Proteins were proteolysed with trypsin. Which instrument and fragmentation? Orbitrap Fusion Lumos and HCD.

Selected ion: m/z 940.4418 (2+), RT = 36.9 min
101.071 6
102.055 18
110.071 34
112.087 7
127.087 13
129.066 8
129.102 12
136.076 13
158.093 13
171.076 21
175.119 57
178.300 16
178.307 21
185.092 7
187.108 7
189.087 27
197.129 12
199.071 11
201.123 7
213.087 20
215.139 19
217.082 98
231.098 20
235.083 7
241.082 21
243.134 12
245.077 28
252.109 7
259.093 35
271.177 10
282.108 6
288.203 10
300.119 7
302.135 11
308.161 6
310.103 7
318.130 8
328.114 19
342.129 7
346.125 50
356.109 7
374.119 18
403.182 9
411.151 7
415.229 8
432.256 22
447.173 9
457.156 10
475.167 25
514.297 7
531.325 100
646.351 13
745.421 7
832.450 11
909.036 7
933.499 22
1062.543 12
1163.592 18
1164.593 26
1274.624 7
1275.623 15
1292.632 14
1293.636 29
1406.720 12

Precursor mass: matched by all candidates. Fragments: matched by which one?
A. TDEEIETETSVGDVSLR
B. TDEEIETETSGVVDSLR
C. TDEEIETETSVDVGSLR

Selected: C, TDEEIETETSVDVGSLR. The matched b and y ions number 12 for A, 11 for B and 14 for C.

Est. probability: 0.99
Peaks accounted for:
* 175.119 = y1 +R
* 288.203 = y2 +L
* 432.256 = y4 +GS
* 531.325 = y5 +V
* 646.351 = y6 +D
* 745.421 = y7 +V
* 832.450 = y8 +S
* 933.499 = y9 +T
* 1062.543 = y10 +E
* 1163.592 = y11 +T
* 1292.632 = y12 +E
* 217.082 = b2 +TD
* 346.125 = b3 +E
* 475.167 = b4 +E
* 158.093 = y1-NH3
* 271.177 = y2-NH3
* 415.229 = y4-NH3
* 514.297 = y5-NH3
* 1274.624 = y12-H2O
* 199.071 = b2-H2O
* 328.114 = b3-H2O
* 457.156 = b4-H2O
* 189.087 = a2
* 318.130 = a3
* 447.173 = a4
* 187.108 = int. SV
* 201.123 = int. SL
* 213.087 = int. ET-H2O
* 215.139 = int. EI-CO
* 231.098 = int. ET
* 241.082 = int. EE-H2O
* 243.134 = int. EI
* 245.077 = int. DE
* 259.093 = int. EE
* 302.135 = int. SVD
* 356.109 = int. DEE-H2O
* 374.119 = int. DEE
* 403.182 = int. TSVD
* 102.055 = imm(E)
* 112.087 = imm(R-NH3)